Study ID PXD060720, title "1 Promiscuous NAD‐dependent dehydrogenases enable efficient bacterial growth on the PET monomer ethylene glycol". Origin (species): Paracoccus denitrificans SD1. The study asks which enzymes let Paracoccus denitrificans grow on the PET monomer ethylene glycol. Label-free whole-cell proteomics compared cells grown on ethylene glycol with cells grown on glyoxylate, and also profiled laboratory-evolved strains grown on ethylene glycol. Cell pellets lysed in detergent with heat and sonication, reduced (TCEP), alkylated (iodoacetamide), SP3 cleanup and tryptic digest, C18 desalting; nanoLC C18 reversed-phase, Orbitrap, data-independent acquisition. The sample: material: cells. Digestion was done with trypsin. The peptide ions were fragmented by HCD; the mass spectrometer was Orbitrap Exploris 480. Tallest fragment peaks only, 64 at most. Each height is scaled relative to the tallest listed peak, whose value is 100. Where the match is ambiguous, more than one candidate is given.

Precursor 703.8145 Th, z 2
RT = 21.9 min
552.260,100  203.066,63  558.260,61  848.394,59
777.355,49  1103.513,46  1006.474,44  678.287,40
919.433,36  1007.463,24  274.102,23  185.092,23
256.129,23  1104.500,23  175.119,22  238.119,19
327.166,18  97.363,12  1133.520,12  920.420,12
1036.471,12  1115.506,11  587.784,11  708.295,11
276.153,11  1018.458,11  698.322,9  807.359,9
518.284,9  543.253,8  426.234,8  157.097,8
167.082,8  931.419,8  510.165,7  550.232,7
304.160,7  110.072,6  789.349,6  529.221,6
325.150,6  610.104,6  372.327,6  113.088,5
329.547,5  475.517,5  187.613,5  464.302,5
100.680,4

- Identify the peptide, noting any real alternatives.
  SDAPSAAVQEM(+15.99)ER
Chance of being right: 99%

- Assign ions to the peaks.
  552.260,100[unknown]  203.066,63[b2]  558.260,61[y10-18^2+]  848.394,59[unknown]
777.355,49[unknown]  1103.513,46[unknown]  1006.474,44[unknown]  678.287,40[unknown]
919.433,36[unknown]  1007.463,24[unknown]  274.102,23[b3]  185.092,23[unknown]
256.129,23[int APS]  1104.500,23[unknown]  175.119,22[y1]  238.119,19[int APS-18]
327.166,18[int APSA]  97.363,12[unknown]  1133.520,12[y10]  920.420,12[unknown]
1036.471,12[y9]  1115.506,11[y10-18]  587.784,11[unknown]  708.295,11[y5]
276.153,11[unknown]  1018.458,11[y9-18]  698.322,9[unknown]  807.359,9[y6]
518.284,9[unknown]  543.253,8[unknown]  426.234,8[int PSAAV]  157.097,8[unknown]
167.082,8[unknown]  931.419,8[y8-18]  510.165,7[unknown]  550.232,7[unknown]
304.160,7[y2]  110.072,6[unknown]  789.349,6[y6-18]  529.221,6[b6]
325.150,6[unknown]  610.104,6[unknown]  372.327,6[unknown]  113.088,5[unknown]
329.547,5[unknown]  475.517,5[unknown]  187.613,5[unknown]  464.302,5[unknown]
100.680,4[unknown]

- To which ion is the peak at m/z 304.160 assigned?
  For m/z 304.160, the assignment is y2: the last 2 residues (ER), charge 1+.

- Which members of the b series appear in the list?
  b2, b3 and b6.